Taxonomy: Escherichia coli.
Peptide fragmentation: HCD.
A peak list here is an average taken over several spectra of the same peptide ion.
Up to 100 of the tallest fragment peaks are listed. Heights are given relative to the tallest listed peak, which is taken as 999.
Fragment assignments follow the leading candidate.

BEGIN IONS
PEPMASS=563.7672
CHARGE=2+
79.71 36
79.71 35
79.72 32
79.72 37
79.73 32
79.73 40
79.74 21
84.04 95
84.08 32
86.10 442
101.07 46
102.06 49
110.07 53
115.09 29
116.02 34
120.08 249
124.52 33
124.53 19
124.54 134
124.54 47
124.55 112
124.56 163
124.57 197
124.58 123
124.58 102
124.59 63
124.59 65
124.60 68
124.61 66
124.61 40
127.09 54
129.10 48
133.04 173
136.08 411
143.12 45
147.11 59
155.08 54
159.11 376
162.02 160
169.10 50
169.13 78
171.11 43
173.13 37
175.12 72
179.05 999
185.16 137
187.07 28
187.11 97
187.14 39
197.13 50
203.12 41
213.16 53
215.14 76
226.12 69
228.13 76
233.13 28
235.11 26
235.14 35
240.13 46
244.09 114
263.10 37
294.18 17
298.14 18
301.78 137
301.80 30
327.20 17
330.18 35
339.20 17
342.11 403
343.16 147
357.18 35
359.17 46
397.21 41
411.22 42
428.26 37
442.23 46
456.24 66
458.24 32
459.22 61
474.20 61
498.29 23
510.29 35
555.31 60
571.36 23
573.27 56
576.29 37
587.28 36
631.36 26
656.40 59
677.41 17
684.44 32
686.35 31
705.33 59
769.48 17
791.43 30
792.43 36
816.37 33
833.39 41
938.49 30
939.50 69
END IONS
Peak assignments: y1 +C[Carbamidomethyl] = 179.05; y2 +Y = 342.11; b2 +VL = 213.16; b5 +DGA = 456.24; b6 +V = 555.31; b7 +M = 686.35; a2 = 185.16; a5 = 428.26; internal-GAV = 228.13; internal-DGA = 244.09; internal-VMV = 330.18; internal-DGAV = 343.16; internal-LDGA = 357.18; internal-GAVM = 359.17; imm. L/I = 86.10; imm. C(cam) = 133.04; imm. Y = 136.08
Best match: VLDGAVMVYC[Carbamidomethyl]
Confidence: near certain
Runners-up: none
PTMs: carbamidomethylation on C10 | Matched intensity: 40% | Species: Escherichia coli | Residues the ladder does not order: V1-L2, D3-A5